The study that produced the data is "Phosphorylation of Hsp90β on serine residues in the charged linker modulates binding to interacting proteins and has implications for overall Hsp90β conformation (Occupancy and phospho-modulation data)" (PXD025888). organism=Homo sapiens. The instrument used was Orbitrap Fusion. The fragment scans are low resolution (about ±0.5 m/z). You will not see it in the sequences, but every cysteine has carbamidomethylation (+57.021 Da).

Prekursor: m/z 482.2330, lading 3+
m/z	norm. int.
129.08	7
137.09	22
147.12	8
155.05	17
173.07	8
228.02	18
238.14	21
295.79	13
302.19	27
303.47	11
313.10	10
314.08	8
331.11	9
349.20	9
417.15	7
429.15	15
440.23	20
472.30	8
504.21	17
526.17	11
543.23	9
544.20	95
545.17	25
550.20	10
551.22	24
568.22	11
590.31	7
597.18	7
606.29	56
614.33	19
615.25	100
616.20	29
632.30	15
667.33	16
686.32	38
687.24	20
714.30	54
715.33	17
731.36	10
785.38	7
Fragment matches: y1-H2O at 137.09, y1 at 155.05, y2 at 302.19, y3 at 417.15, b3 at 429.15, y4 at 504.21, b4-H2O at 526.17, b4 at 544.20, b4 13C at 545.17, b5-H2O at 597.18, y5-H2O at 614.33, b5 at 615.25, b5 13C at 616.20, y5 at 632.30, b6 at 714.30, b6 13C at 715.33, y6 at 731.36, a7 at 785.38
Best match: R[+10.0083]FDDAVVQSDM[+15.9949]K[+8.0142]
Estimated confidence: confident, 99%
Calculated mass: 1443.6783 Da
Mass error: -0.8 ppm
Bonds covered: 9 of 11
From protein: Heat shock cognate 71 kDa protein (HSPA8, P11142)
Location: 77-88
Order not shown by the fragments: R1-D3